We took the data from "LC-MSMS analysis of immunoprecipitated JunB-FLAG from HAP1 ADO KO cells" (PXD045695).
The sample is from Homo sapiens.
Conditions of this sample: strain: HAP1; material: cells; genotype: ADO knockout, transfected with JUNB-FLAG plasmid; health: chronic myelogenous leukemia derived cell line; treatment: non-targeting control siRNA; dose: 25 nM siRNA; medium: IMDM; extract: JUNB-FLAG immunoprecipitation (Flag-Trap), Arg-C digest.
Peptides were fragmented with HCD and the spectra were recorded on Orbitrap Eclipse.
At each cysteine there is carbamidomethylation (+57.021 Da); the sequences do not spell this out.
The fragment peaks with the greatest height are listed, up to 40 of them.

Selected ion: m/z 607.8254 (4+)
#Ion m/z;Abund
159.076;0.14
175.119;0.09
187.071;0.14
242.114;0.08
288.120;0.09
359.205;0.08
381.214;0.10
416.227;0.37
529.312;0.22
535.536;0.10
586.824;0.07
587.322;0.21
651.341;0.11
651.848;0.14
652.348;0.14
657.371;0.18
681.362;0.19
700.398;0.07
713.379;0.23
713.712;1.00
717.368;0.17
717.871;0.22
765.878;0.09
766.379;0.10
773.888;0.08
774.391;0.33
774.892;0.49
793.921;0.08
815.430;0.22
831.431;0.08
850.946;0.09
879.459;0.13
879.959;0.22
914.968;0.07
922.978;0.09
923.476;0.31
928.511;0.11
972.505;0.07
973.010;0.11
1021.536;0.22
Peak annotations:
mz,ion
175.119,y1 +R
359.205,y3 +PS
416.227,y4 +G
529.312,y5 +I
657.371,y7 +GA
1021.536,y20 2+
681.362,y20 3+
587.322,b5
700.398,b6 +I
815.430,b7 +D
928.511,b8 +I
793.921,b14 2+
850.946,b15 2+ +N
914.968,b17 2+ +AG
242.114,int. GPS
Top hit: RTELSIDISSKQVENAGAIGPSR (99%)
Formula: C101H174N32O37
Theoretical neutral mass: 2427.2718 Da
Precursor error: +0.3 ppm
Matched intensity: 32%
Neutral mass: 2427.272 Da
Residues whose order the peaks leave open: R1-E3, L4-S5, S9-E14, P21-S22